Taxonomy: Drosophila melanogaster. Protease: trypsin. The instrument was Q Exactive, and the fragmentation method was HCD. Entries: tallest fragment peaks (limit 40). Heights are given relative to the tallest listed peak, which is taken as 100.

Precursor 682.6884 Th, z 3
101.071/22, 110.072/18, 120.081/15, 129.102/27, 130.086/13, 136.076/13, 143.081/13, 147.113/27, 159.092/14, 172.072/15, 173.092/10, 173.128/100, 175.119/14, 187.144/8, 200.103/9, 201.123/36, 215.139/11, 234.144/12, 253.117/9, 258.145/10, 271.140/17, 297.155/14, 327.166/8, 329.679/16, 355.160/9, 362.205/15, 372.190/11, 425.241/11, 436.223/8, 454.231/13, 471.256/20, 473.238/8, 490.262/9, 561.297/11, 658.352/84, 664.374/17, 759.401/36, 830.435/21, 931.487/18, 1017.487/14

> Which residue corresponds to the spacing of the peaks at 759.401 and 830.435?
Gap 71.034: alanine (A), residue mass 71.037.

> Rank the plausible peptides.
1. SIGNVLTSGSAQTATPAQSQK, confident

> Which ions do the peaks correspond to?
mz,ion
173.128,a2
658.352,y6
201.123,b2
759.401,y7
147.113,y1
129.102,y1-H2O
101.071,imm. Q
830.435,y8
471.256,b5
931.487,y9
271.140,int GNV
329.679,y6^2
172.072,int GN
362.205,y3
297.155,int PAQ
454.231,b5-NH3
130.086,y1-NH3
372.190,b4
561.297,y5
215.139,int LT
258.145,b3
173.092,y3-NH3^2
355.160,b4-NH3
200.103,int AQ
490.262,y4
187.144,int LT-CO
473.238,y4-NH3